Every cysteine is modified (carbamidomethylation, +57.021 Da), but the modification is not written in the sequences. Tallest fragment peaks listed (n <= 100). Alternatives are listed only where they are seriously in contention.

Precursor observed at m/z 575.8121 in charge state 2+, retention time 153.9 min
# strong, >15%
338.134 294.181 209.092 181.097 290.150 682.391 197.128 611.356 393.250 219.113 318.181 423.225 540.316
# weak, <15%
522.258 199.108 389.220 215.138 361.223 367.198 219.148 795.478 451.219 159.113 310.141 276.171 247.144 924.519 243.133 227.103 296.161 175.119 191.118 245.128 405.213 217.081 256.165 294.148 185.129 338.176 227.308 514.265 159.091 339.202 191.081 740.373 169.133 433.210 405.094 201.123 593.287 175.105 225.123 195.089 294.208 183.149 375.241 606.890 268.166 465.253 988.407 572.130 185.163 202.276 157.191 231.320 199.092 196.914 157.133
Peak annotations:
y2 +FK	294.181
y3 +V	393.250
y4 +F	540.316
y5 +A	611.356
y6 +A	682.391
y7 +L	795.478
y8 +E	924.519
b2 +EP	227.103
y2-H2O	276.171
y3-H2O	375.241
b2-H2O	209.092
b3-H2O	338.134
b4-H2O	451.219
b5-H2O	522.258
b6-H2O	593.287
a2	199.108
internal-LA-CO	157.133
internal-LA	185.129
internal-AF-CO	191.118
internal-EL-CO	215.138
internal-AF	219.113
internal-FV-CO	219.148
internal-EL-H2O	225.123
internal-EL	243.133
internal-FV	247.144
internal-LAA	256.165
internal-AAF	290.150
internal-AFV	318.181
internal-AAFV	389.220
internal-AFVF	465.253
Candidate: EPELAAFVFK
Reliability: 0.99
Close rivals: none
Modifications: none | Formula: C56H83N11O15 | Theoretical neutral mass: 1149.6070 Da | Matched intensity: 71% | Bond coverage: 7 of 9 | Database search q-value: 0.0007 | Organism: Mus musculus | Measured neutral mass: 1149.610 Da | Stretches of unproven order: E1-P2, F9-K10

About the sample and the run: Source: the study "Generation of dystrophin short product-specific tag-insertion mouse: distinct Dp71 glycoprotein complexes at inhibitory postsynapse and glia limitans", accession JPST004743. Sample species: Mus musculus. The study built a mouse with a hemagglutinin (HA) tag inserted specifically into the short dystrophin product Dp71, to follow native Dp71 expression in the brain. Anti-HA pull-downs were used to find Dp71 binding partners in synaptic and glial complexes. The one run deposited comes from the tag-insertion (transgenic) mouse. Anti-HA immunoprecipitation of Dp71 complexes from adult mouse brain tissue; LC-MS/MS on a Q Exactive. Digestion protease: trypsin. Spectra from Q Exactive, fragmentation method HCD.